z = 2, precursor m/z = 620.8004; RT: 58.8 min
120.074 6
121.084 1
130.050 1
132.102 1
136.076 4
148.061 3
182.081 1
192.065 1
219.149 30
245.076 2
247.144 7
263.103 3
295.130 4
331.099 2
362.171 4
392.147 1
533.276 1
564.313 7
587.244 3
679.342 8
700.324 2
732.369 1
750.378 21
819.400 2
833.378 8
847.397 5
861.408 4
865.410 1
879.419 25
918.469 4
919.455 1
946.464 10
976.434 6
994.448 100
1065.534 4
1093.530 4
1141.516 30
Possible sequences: {"VFDEADRLFE": 0.99}
Modified residues: none | Molecular formula: C56H81N13O19 | Precursor mass error: +7.3 ppm | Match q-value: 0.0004 | From protein: ATP-dependent RNA helicase DDX54 (DDX54, Q8TDD1) | Order not shown by the fragments: none
Assignments:
120.074 6 unknown
121.084 1 unknown
130.050 1 y1-H2O
132.102 1 unknown
136.076 4 unknown
148.061 3 y1
182.081 1 unknown
192.065 1 unknown
219.149 30 a2
245.076 2 internal-DE
247.144 7 b2
263.103 3 internal-FD
295.130 4 y2
331.099 2 unknown
362.171 4 b3
392.147 1 internal-FDE
533.276 1 unknown
564.313 7 y4
587.244 3 unknown
679.342 8 y5
700.324 2 unknown
732.369 1 y6-H2O
750.378 21 y6
819.400 2 unknown
833.378 8 b7
847.397 5 unknown
861.408 4 y7-H2O
865.410 1 unknown
879.419 25 y7
918.469 4 a8
919.455 1 unknown
946.464 10 b8
976.434 6 y8-H2O
994.448 100 y8
1065.534 4 a9
1093.530 4 b9
1141.516 30 y9

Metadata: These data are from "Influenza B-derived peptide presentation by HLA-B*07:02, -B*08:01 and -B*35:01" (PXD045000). Biological source: Homo sapiens. Experimental condition: strain: C1R.B*35:01; material: B-lymphoblastoid cells; genotype: transfected with HLA-B*35:01; treatment: uninfected; extract: HLA class I peptides immunopurified with W6/32 antibody; fraction: pool 4. The spectra come from peptides that were not subjected to protease digestion. Mass spectrometer: Q Exactive.